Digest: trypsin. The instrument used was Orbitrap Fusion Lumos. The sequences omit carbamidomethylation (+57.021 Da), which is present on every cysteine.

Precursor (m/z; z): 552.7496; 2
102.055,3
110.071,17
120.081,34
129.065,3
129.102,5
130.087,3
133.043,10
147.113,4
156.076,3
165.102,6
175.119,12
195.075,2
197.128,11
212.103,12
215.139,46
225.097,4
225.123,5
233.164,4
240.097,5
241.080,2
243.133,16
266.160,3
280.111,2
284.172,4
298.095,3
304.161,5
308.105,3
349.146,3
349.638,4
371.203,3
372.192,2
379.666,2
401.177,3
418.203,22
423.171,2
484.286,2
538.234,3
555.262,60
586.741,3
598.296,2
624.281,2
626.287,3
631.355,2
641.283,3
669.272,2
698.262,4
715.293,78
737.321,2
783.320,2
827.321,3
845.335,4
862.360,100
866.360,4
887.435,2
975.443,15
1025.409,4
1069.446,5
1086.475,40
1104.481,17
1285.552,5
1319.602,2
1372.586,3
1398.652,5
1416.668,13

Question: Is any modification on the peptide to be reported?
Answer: No.

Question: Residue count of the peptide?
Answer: A total of 8 residues.

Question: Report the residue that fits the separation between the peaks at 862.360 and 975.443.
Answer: Peak-to-peak difference 113.083; matches leucine or isoleucine (L/I), residue mass 113.084.

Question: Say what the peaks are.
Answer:
a1+	102.055
H immonium	110.071
F immonium	120.081
C(cam) immonium	133.043
y1+	175.119
a2+	215.139
b2-H2O+	225.123
b2+	243.133
internal-FC-CO	280.111
internal-CH	298.095
y2+	304.161
internal-FC	308.105
y5-H2O++	349.146
y5-NH3++	349.638
b3-H2O+	372.192
y3+	418.203
y6-NH3++	423.171
y4-NH3+	538.234
y4+	555.262
y5-NH3+	698.262
y5+	715.293
b6-H2O+	783.320
y6-NH3+	845.335
y6+	862.360
y7+	975.443
prec+	1104.481

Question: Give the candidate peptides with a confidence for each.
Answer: ELFCHNER
Probability: 99%